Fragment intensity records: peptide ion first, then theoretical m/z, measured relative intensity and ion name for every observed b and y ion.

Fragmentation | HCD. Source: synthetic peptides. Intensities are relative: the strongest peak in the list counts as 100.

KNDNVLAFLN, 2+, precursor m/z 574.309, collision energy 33
133.061 100 (y1);
243.145 2 (b2);
246.145 48 (y2);
342.687 11 (b6(2+));
358.172 3 (b3);
378.206 12 (b7(2+));
393.213 6 (y3);
464.250 2 (y4);
472.215 3 (b4);
571.283 20 (b5);
577.334 1 (y5);
684.367 18 (b6);
755.405 57 (b7);
902.473 49 (b8);
1015.557 10 (b9)

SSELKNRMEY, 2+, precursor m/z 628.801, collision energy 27
175.071 16 (b2);
182.081 10 (y1);
304.114 49 (b3);
311.124 3 (y2);
330.172 2 (b6(2+));
408.222 9 (b7(2+));
417.198 15 (b4);
420.705 9 (y6(2+));
442.164 4 (y3);
473.742 12 (b8(2+));
477.247 43 (y7(2+));
538.264 100 (b9(2+));
541.769 27 (y8(2+));
545.293 2 (b5);
585.285 28 (y9(2+));
598.265 11 (y4);
659.336 13 (b6);
712.308 66 (y5);
815.437 6 (b7);
840.403 65 (y6);
946.477 7 (b8);
953.487 32 (y7);
1075.520 5 (b9);
1082.530 12 (y8);
1169.562 1 (y9)

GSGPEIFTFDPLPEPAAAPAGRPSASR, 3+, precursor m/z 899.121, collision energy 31
175.119 2 (y1);
428.178 3 (b5);
449.746 1 (y9(2+));
517.273 4 (y5);
541.262 3 (b6);
604.828 17 (y13(2+));
688.330 1 (b7);
717.876 19 (y15(2+));
774.418 2 (y16(2+));
822.944 100 (y17(2+));
880.458 6 (y18(2+));
898.485 1 (y9);
953.992 7 (y19(2+));
1004.516 13 (y20(2+));
1078.050 21 (y21(2+));
1134.592 3 (y22(2+));
1199.114 1 (y23(2+));
1208.649 2 (y13);
1434.745 2 (y15)

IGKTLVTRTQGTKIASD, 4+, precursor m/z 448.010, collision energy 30
134.045 47 (y1);
171.113 8 (b2);
221.077 33 (y2);
292.114 7 (y3);
299.208 8 (b3);
306.708 2 (b6(2+));
400.255 23 (b4);
405.198 3 (y4);
485.806 2 (b9(2+));
499.975 4 (b14(3+));
513.340 17 (b5);
523.654 3 (b15(3+));
533.293 12 (y5);
538.788 7 (y10(2+));
540.309 6 (y15(3+));
549.835 8 (b10(2+));
559.316 48 (y16(3+));
589.312 100 (y11(2+));
612.408 3 (b6);
628.870 10 (b12(2+));
634.341 4 (y6);
638.846 62 (y12(2+));
692.917 8 (b13(2+));
695.388 36 (y13(2+));
745.912 76 (y14(2+))

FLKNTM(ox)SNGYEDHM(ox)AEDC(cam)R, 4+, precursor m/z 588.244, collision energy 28
175.119 3 (y1);
261.160 30 (b2);
302.676 2 (b5(2+));
335.150 80 (y2);
376.194 12 (b6(2+));
399.149 2 (y6(2+));
419.710 2 (b7(2+));
447.833 3 (y10(3+));
450.177 8 (y3);
467.679 16 (y7(2+));
476.731 5 (b8(2+));
503.298 7 (b4);
505.242 2 (b9(2+));
525.192 19 (y8(2+));
579.219 12 (y4);
589.714 32 (y9(2+));
604.345 16 (b5);
650.256 23 (y5);
671.245 24 (y10(2+));
697.272 97 (y17(3+));
699.756 100 (y11(2+));
734.966 48 (y18(3+));
751.381 10 (b6);
756.778 27 (y12(2+));
800.294 57 (y13(2+));
873.811 2 (y14(2+));
934.351 5 (y7);
981.357 7 (y16(2+));
1049.378 3 (y8);
1178.420 4 (y9)

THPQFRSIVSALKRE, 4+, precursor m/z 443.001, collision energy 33
148.060 4 (y1);
216.632 1 (y3(2+));
239.114 77 (b2);
273.174 8 (y4(2+));
304.162 7 (y2);
308.692 6 (y5(2+));
352.208 18 (y6(2+));
356.198 3 (b9(3+));
401.743 6 (y7(2+));
432.257 32 (y3);
478.612 2 (y12(3+));
484.259 8 (b8(2+));
501.801 1 (y9(2+));
510.963 100 (y13(3+));
533.793 4 (b9(2+));
545.341 25 (y4);
556.650 3 (y14(3+));
577.309 4 (b10(2+));
579.851 3 (y10(2+));
612.828 1 (b11(2+));
653.385 35 (y11(2+));
703.410 49 (y6);
717.415 45 (y12(2+));
765.941 4 (y13(2+));
802.478 9 (y7);
1002.594 2 (y9)

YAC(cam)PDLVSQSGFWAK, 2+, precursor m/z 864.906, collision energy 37
147.113 34 (y1);
218.150 54 (y2);
235.108 83 (b2);
395.138 77 (b3);
404.229 85 (y3);
551.298 24 (y4);
608.319 38 (y5);
695.351 60 (y6);
720.302 6 (b6);
823.410 14 (y7);
910.442 100 (y8);
1009.510 40 (y9);
1122.594 17 (y10);
1237.621 13 (y11);
1334.674 32 (y12)

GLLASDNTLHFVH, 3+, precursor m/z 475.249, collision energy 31
156.077 100 (y1);
171.113 42 (b2);
255.145 18 (y2);
270.140 4 (y4(2+));
284.197 25 (b3);
326.682 2 (y5(2+));
355.234 2 (b4);
377.206 3 (y6(2+));
402.214 28 (y3);
434.227 20 (y7(2+));
491.741 20 (y8(2+));
535.257 84 (y9(2+));
539.273 45 (y4);
570.775 79 (y10(2+));
627.317 19 (y11(2+));
652.357 18 (y5);
753.404 11 (y6);
867.447 9 (y7);
982.474 9 (y8);
1069.506 13 (y9);
1140.543 3 (y10)

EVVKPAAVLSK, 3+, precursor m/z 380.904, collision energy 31
147.113 37 (y1);
174.118 2 (y3(2+));
223.652 5 (y4(2+));
229.118 3 (b2);
234.145 100 (y2);
343.216 21 (y7(2+));
347.229 77 (y3);
407.263 12 (y8(2+));
446.297 28 (y4);
517.334 19 (y5);
588.372 13 (y6);
685.424 59 (y7);
813.519 2 (y8)